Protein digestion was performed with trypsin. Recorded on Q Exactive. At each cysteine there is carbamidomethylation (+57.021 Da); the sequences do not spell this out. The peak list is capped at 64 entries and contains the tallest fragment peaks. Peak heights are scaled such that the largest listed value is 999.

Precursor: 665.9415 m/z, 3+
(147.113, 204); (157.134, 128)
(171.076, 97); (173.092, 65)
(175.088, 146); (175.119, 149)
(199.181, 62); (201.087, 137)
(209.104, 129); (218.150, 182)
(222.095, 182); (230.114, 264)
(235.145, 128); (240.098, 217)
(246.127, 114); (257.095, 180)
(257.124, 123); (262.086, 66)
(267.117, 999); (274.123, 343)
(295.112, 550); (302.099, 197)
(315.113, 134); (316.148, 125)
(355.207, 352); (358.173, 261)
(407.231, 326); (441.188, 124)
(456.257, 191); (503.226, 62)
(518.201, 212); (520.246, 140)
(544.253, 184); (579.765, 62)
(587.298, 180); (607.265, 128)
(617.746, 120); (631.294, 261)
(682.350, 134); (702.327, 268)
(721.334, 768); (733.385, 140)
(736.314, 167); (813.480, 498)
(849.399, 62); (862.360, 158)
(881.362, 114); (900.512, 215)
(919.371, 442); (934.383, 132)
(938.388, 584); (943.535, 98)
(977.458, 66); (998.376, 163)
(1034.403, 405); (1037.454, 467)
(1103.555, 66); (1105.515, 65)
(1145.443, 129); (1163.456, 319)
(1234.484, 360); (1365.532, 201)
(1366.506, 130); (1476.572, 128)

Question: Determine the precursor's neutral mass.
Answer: Evaluating 3 × (m/z − 1.00728) gives 1994.803 Da.

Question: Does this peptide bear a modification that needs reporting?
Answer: Modifications to report: none.

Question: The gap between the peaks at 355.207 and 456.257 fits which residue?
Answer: Here the gap is 101.050, a match for threonine (T) with its residue mass of 101.048.

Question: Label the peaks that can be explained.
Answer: {"147.113": "y1", "218.150": "y2", "246.127": "a2", "274.123": "b2", "302.099": "int EDG", "355.207": "y3", "358.173": "int TQQ", "456.257": "y4", "503.226": "b4", "518.201": "int CTQQ", "587.298": "y5", "617.746": "y11^2+", "631.294": "b5", "702.327": "y6", "862.360": "y7", "919.371": "y8", "1034.403": "y9", "1145.443": "y10-H2O", "1163.456": "y10", "1234.484": "y11", "1365.532": "y12", "1476.572": "y13-NH3"}

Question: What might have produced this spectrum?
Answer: ICTQQMAEDGCDMTHAK - confident

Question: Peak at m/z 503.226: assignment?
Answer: The peak at m/z 503.226 is the ion b4, which here means the first 4 residues (ICTQ), charge 1+.